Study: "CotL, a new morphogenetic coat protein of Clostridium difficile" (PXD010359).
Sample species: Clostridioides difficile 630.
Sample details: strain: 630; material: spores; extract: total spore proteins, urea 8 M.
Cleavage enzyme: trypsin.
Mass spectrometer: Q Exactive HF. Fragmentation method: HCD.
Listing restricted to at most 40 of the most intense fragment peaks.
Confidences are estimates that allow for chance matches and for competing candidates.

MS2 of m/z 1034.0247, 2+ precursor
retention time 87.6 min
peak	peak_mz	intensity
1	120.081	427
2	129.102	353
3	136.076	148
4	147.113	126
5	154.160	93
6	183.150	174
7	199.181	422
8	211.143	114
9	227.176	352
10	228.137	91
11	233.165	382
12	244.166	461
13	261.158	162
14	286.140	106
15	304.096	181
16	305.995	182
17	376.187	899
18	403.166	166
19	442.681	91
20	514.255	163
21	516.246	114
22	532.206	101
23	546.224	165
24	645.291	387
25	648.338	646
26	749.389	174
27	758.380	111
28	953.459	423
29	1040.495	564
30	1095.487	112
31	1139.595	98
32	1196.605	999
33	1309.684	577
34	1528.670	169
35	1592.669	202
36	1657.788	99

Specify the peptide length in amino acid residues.
It contains 20 residues.

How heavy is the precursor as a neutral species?
Result 2066.035 Da; calc: (m/z − 1.00728) × 2.

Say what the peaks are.
147.113 y1+ +K, 244.166 y2+ +P, 648.338 y6+, 749.389 y7+ +T, 953.459 y9+ +GF, 1040.495 y10+ +S, 1139.595 y11+ +V, 1196.605 y12+ +G, 1309.684 y13+ +I, 227.176 b2+ +II, 758.380 b7+, 129.102 y1-H2O+, 199.181 a2+, 286.140 internal TPS, 304.096 internal DGM, 403.166 internal DGMV, 120.081 imm. F, 136.076 imm. Y

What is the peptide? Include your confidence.
* IIEDGMVIGVSGFTPSGYPK [99%]